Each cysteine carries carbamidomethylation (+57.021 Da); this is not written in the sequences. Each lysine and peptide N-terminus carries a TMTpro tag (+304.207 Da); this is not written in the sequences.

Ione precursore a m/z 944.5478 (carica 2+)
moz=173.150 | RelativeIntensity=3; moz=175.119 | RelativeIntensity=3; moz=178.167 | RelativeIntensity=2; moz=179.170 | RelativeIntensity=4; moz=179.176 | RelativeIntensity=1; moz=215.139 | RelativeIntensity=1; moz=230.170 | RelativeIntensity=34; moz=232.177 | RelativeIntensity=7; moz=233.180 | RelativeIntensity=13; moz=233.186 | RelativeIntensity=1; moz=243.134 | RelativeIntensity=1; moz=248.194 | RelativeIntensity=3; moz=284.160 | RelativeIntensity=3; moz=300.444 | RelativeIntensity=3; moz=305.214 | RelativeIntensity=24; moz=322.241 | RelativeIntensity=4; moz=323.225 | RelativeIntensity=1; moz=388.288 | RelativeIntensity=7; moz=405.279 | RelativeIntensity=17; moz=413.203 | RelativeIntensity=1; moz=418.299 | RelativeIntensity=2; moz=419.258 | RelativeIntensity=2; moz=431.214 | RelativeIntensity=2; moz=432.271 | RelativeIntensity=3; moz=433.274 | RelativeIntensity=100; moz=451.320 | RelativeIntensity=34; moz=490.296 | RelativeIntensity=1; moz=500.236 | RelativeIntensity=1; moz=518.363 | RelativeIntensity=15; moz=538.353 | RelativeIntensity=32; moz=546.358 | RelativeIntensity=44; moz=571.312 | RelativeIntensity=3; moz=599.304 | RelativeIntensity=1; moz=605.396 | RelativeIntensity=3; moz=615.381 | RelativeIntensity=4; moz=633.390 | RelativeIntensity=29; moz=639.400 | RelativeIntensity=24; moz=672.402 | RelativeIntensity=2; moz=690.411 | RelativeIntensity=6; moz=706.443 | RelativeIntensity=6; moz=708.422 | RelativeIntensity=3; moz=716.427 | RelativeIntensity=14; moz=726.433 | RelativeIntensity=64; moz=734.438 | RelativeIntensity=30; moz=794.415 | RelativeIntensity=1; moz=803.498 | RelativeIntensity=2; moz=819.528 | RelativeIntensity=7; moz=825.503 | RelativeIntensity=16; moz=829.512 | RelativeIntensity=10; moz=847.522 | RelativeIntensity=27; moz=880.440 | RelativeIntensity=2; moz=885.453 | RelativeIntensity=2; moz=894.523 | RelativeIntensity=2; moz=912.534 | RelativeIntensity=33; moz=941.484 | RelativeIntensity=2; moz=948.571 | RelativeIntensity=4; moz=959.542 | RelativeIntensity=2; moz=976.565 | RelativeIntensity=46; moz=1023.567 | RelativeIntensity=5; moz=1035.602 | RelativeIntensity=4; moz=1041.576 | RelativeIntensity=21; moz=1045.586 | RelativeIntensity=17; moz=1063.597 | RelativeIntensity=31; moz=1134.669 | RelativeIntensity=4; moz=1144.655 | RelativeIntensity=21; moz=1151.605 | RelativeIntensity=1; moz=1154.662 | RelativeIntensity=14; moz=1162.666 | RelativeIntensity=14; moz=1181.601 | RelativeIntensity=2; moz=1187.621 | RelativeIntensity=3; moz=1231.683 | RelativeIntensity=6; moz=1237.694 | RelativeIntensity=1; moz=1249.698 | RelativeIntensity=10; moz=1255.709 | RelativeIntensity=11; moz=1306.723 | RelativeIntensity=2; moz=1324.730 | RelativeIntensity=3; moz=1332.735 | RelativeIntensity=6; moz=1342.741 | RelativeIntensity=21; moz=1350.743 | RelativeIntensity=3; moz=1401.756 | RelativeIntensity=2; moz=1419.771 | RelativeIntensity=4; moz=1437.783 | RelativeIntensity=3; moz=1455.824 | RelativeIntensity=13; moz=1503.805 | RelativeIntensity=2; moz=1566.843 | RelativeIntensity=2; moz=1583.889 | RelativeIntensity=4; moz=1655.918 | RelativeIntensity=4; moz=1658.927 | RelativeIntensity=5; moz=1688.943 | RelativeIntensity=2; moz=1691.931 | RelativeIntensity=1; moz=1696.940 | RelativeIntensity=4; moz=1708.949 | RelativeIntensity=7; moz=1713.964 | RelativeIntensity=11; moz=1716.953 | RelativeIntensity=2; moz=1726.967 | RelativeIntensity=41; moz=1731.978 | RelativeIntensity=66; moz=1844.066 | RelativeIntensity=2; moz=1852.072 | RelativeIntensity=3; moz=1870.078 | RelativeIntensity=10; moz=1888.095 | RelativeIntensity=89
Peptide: QISTLESVSTSK, 0.99
PTMs: only the fixed ones; Formula: C69[13C]14H144N16[15N]4O28; Theoretical neutral mass: 1887.0810 Da; Mass error: +0.0 ppm; Intensity explained: 75%; Backbone bonds with an ion: 11 of 11; Source protein: E3 UFM1-protein ligase 1 (UFL1, O94874); Organism: Homo sapiens
Fragment ions: internal TL 215.139, internal LE 243.134, tag ion 305.214, a1 405.279, internal STLE 431.214, b1 433.274, y1 451.320, a2 518.363, y2 538.353, b2 546.358, a3 605.396, b3-H2O 615.381, b3 633.390, y3 639.400, a4 706.443, y4-H2O 708.422, b4-H2O 716.427, y4 726.433, b4 734.438, a5 819.528, y5 825.503, b5-H2O 829.512, b5 847.522, y6-H2O 894.523, y6 912.534, a6 948.571, b6-NH3 959.542, b6 976.565, y7-H2O 1023.567, a7 1035.602, y7 1041.576, b7-H2O 1045.586, b7 1063.597, a8 1134.669, b8-H2O 1144.655, y8 1154.662, b8 1162.666, b9-H2O 1231.683, y9-H2O 1237.694, b9 1249.698, y9 1255.709, y10-H2O 1324.730, b10-H2O 1332.735, y10 1342.741, b10 1350.743, b11-H2O 1419.771, b11 1437.783, y11 1455.824, p 1888.095

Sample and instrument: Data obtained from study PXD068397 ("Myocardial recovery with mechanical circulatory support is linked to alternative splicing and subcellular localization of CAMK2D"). Sampled organism(s): Homo sapiens. The digestion used trypsin. The experiment used Q Exactive HF-X as its mass spectrometer. Fragment peaks have been charge-reduced to 1+ wherever their charge could be determined.